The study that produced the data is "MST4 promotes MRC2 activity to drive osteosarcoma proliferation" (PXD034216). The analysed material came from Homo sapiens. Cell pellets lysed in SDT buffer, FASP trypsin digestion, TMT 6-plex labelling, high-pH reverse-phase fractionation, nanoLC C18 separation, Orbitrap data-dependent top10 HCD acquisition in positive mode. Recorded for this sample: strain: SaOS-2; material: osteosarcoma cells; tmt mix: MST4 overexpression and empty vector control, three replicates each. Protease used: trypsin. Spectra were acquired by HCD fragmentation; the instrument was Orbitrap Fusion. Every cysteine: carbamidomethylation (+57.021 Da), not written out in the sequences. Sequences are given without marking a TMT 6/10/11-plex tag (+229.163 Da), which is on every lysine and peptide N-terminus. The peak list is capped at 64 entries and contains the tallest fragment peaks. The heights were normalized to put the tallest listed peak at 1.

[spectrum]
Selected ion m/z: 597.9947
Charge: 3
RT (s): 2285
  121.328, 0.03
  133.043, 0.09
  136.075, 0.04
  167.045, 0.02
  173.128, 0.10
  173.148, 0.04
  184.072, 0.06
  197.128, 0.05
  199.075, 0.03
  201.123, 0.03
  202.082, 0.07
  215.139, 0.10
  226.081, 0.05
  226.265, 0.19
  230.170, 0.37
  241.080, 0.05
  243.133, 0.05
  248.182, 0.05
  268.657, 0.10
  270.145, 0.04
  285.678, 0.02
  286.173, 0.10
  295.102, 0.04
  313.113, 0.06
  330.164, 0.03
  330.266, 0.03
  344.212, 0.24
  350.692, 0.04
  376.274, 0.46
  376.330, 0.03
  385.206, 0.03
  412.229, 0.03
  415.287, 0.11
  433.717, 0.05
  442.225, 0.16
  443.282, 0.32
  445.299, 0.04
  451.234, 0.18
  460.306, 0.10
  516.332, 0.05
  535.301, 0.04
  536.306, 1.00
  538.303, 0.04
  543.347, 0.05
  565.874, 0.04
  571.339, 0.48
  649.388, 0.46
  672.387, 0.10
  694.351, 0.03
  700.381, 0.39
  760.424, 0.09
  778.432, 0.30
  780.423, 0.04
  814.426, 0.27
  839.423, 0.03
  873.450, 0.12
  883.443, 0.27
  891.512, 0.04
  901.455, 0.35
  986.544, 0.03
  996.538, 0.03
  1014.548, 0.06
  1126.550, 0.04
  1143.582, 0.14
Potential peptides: {"NVQENSLEICK": "confident"}
Modified residues: only the fixed ones
Molecular formula: C70[13C]8H132N18[15N]2O25S
Theoretical neutral mass: 1790.9602 Da
Precursor mass error: +1.1 ppm
Cleavages seen: 10 of 10
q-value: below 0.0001
Neutral mass: 1790.962 Da
Order not fixed by the main ion series: none
Assigned peaks:
mz,ion
536.306,y2+
571.339,b3+
376.274,y1+
649.388,y3+
700.381,b4+
230.170,whole tag
901.455,b6+
443.282,b2+
778.432,y4+
814.426,b5+
883.443,b6-H2O+
344.212,b1+
1143.582,b8+
415.287,a2+
215.139,internal LE-CO
268.657,y2++
672.387,a4+
173.128,internal SL-CO
760.424,y4-H2O+
133.043,immonium C(cam)
202.082,internal NS
1014.548,b7+
184.072,internal NS-H2O
543.347,a3+
243.133,internal LE
891.512,y5+
1126.550,b8-NH3+
201.123,internal SL
986.544,a7+
996.538,b7-H2O+
330.164,internal SLE